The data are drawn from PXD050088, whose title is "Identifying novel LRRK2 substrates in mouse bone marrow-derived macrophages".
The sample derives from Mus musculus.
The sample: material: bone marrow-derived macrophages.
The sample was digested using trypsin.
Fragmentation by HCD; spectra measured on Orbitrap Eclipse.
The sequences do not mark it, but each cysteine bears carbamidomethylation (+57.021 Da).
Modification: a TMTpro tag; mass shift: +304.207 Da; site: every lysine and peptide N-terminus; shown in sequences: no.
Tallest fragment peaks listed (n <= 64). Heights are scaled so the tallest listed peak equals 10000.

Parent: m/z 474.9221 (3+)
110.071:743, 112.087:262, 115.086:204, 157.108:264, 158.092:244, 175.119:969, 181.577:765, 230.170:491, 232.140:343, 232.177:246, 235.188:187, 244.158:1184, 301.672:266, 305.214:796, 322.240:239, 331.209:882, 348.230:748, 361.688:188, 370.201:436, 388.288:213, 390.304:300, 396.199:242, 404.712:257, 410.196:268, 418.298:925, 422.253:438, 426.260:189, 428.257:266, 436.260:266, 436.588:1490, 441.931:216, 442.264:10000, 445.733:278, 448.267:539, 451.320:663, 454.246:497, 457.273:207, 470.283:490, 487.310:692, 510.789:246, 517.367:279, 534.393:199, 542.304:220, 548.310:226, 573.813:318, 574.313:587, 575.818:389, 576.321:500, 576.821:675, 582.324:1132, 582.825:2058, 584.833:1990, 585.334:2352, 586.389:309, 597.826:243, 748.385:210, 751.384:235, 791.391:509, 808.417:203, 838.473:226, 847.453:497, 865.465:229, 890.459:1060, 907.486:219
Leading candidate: LVS(+79.97)HDRVGR - 99%
Elemental formula: C51[13C]7H101N18[15N]2O19P; Calculated monoisotopic mass: 1421.7465 Da; Share of listed intensity explained: 49%; Bond coverage: 8 of 8; Source protein: NGFI-A-binding protein 2 (Nab2, Q61127); Taxon: Mus musculus; Precursor neutral mass: 1421.744 Da; Order taken from the database: none
Fragment matches: 110.071 -> imm. H; 112.087 -> imm. R-NH3; 157.108 -> y1-H2O; 158.092 -> y1-NH3; 175.119 -> y1; 232.140 -> y2; 244.158 -> y4(2+); 301.672 -> y5(2+); 305.214 -> tag ion; 331.209 -> y3; 361.688 -> y6-NH3(2+); 370.201 -> y6(2+); 390.304 -> a1; 404.712 -> y7-H3PO4(2+); 418.298 -> b1; 442.264 -> parent-H3PO4(3+); 454.246 -> y8-H3PO4(2+); 470.283 -> y4-NH3; 487.310 -> y4; 517.367 -> b2; 586.389 -> b3-H3PO4; 808.417 -> y7-H3PO4; 838.473 -> b5-H3PO4; 907.486 -> y8-H3PO4